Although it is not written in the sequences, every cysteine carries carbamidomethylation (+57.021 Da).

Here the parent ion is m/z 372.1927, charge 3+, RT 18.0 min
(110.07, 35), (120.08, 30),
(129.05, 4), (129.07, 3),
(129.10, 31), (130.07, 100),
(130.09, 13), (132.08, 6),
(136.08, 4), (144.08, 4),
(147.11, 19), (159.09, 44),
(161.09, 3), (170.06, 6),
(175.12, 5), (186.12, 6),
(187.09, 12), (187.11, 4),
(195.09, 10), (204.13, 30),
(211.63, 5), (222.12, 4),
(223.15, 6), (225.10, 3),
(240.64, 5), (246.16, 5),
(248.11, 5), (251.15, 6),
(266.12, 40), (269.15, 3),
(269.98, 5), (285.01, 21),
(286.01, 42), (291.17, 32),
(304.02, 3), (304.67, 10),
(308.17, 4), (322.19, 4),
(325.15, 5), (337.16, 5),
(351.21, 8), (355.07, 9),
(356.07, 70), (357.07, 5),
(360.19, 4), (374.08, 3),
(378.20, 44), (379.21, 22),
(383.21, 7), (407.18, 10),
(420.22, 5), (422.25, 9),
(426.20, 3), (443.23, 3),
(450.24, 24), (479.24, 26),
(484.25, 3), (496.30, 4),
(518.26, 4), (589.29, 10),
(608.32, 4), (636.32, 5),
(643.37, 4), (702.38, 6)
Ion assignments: y1 +K 147.11, y2 +G 204.13, y3 +S 291.17, y4 +S 378.20, y5 +T 479.24, b2 +AG 129.07, b3 +H 266.12, b4 +I 379.21, b5 +A 450.24, b6 +W 636.32, y1-H2O 129.10, y1-NH3 130.09, y2-H2O 186.12, y2-NH3 187.11, y4-H2O 360.19, b3-H2O 248.11, a4 351.21, a5 422.25, internal GH 195.09, internal HI-CO 223.15, internal HI 251.15, internal GHI 308.17, internal HIA 322.19, imm(H) 110.07, imm(W) 159.09
Peptide candidates: {"AGHIAWTSSGK": "99%"}
Mass error: -0.4 ppm | Explained intensity: 50% | Bond coverage: 9 of 10 | Organism: Homo sapiens | Precursor neutral mass: 1113.556 Da | Residues the ladder does not order: A1-G2

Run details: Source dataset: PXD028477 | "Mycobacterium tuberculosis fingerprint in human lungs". Organisms in this study: Homo sapiens and Mycobacterium tuberculosis H37Rv. Recorded for this sample: material: exhaled breath condensate; extract: total protein, trypsin digest. Digestion enzyme: trypsin. Run on Q Exactive HF-X.